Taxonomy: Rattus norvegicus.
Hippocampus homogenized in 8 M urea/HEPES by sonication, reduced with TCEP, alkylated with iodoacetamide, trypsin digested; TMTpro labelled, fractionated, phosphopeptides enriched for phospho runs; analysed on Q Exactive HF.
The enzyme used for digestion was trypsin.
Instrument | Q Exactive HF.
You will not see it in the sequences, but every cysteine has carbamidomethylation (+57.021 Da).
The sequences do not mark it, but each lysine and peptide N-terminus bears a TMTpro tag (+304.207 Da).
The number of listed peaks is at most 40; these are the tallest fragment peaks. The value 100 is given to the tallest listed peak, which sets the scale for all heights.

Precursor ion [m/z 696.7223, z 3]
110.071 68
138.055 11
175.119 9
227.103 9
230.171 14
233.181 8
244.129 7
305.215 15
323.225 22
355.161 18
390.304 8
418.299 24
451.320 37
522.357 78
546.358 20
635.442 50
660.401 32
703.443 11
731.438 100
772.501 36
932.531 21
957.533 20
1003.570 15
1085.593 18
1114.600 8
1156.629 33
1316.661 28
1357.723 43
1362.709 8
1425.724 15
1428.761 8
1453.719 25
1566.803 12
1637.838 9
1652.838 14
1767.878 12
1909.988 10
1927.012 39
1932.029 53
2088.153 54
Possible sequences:
1) IQNAPEQACHLAK - 99%
PTMs: only the fixed ones; Monoisotopic mass: 2087.1443 Da; Precursor error: +0.4 ppm; Source protein: 14-3-3 protein gamma (Ywhag, P61983); Protein's organism: Rattus norvegicus; Measured neutral mass: 2087.145 Da; Cleavage: one end was not made by the enzyme; Order not fixed by the main ion series: P5-E6
Fragment assignments:
110.07,imm(H)
227.10,internal PE
305.22,intact tag
355.16,internal PEQ
390.30,a1
418.30,b1
451.32,y1
522.36,y2
546.36,b2
635.44,y3
660.40,b3
703.44,a4
731.44,b4
772.50,y4
932.53,y5
957.53,b6
1003.57,y6
1085.59,b7
1114.60,y7-NH3
1156.63,b8
1316.66,b9
1357.72,y9
1425.72,a10
1428.76,y10
1453.72,b10
1566.80,b11
1637.84,b12
1652.84,y12-H2O
2088.15,p